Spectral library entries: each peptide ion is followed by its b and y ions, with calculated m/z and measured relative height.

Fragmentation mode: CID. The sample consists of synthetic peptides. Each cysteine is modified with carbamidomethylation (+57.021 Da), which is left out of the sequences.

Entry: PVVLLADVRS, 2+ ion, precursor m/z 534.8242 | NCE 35
197.128 20 b2
296.197 31 b3
361.219 8 y3
387.229 3 y7++
409.281 31 b4
436.764 3 y8++
476.246 100 y4
482.303 2 b9++
486.298 3 y9++
522.365 31 b5
547.283 72 y5
593.402 12 b6
660.367 56 y6
708.429 5 b7
773.452 44 y7
807.497 3 b8
872.520 55 y8
971.588 3 y9

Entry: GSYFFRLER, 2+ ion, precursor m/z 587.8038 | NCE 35
175.119 20 y1
287.177 3 y4++
304.162 8 y2
308.124 6 b3
360.711 2 y5++
417.246 24 y3
434.245 11 y6++
455.193 3 b4
515.777 16 y7++
559.293 6 y8++
573.347 16 y4
720.415 6 y5
758.362 16 b6
867.484 4 y6
871.446 9 b7
1000.489 100 b8

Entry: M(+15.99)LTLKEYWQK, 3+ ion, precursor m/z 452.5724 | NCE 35
261.127 21 b2
312.661 4 y4++
441.229 29 y6++
461.251 17 y3
497.771 25 y7++
548.295 100 y8++
604.837 33 y9++
624.314 17 y4
753.357 4 y5

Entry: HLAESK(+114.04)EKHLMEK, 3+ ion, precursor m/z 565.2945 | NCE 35
251.150 24 b2
276.155 3 y2
322.187 2 b3
393.221 2 y6++
407.196 5 y3
451.230 9 b4
455.225 2 b7++
457.742 4 y7++
519.272 6 b8++
520.280 17 y4
538.262 8 b5
578.811 7 y8++
622.327 20 y9++
644.344 9 b10++
657.339 11 y5
686.848 5 y10++
709.864 9 b11++
722.367 100 y11++
774.385 30 b12++
778.909 22 y12++
780.400 3 b6
785.434 27 y6
909.442 5 b7
914.476 2 y7
1037.537 3 b8

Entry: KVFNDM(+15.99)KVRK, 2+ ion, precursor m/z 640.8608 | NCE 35
303.214 4 y2
402.282 4 y3
527.279 24 y8++
530.377 4 y4
567.808 26 b9++
576.813 100 y9++
604.309 20 b5
677.413 16 y5
792.440 4 y6
906.483 6 y7
1053.551 10 y8
1152.619 2 y9

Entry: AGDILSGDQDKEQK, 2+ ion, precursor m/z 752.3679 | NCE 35
244.093 14 b3
275.171 7 y2
357.177 14 b4
404.214 5 y3
470.261 13 b5
474.225 1 y8++
517.741 10 y9++
532.309 26 y4
557.293 7 b6
574.283 16 y10++
614.314 7 b7
615.286 5 b12++
630.825 55 y11++
647.336 7 y5
679.315 7 b13++
688.339 13 y12++
716.849 3 y13++
729.341 17 b8
775.394 22 y6
857.400 4 b9
890.421 13 y7
947.443 55 y8
972.427 20 b10
1034.475 100 y9
1100.522 7 b11
1147.559 38 y10
1229.564 35 b12
1260.643 2 y11
1357.623 18 b13
1375.670 3 y12

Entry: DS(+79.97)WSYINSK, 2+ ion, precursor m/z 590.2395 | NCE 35
234.145 15 y2
283.033 15 b2
312.671 8 y5++
348.188 66 y3
356.187 2 y6++
449.227 18 y7++
461.272 88 y4
469.112 11 b3
532.726 77 y8++
556.144 13 b4
624.335 59 y5
711.367 100 y6
719.207 6 b5
832.291 7 b6
897.446 30 y7
946.334 6 b7
1033.366 4 b8

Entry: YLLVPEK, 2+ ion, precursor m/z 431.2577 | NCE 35
277.155 41 b2
373.208 11 y3
390.239 8 b3
472.277 12 y4
489.307 5 b4
585.361 100 y5
586.360 20 b5
698.445 4 y6

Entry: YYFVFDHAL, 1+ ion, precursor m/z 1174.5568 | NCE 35
340.198 2 y3
455.225 4 y4
474.202 4 b3
573.271 2 b4
602.293 9 y5
701.362 6 y6
720.339 2 b5
835.366 5 b6
848.430 9 y7
972.425 51 b7
1043.462 100 b8

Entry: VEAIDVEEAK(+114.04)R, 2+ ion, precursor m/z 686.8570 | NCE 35
229.118 25 b2
300.155 37 b3
413.239 10 b4
417.257 21 y2
480.741 6 y7++
488.294 29 y3
528.266 25 b5
537.283 9 y8++
572.801 80 y9++
599.801 4 b10++
617.337 35 y4
627.335 19 b6
637.323 11 y10++
746.379 86 y5
756.377 9 b7
845.448 40 y6
885.420 9 b8
956.457 6 b9
960.474 100 y7
1073.559 20 y8
1144.596 23 y9
1198.595 14 b10

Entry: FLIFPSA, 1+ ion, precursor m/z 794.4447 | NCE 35
261.160 17 b2
274.140 54 y3
374.244 57 b3
421.208 63 y4
521.312 100 b4
534.292 7 y5
618.365 29 b5
647.376 10 y6
705.397 75 b6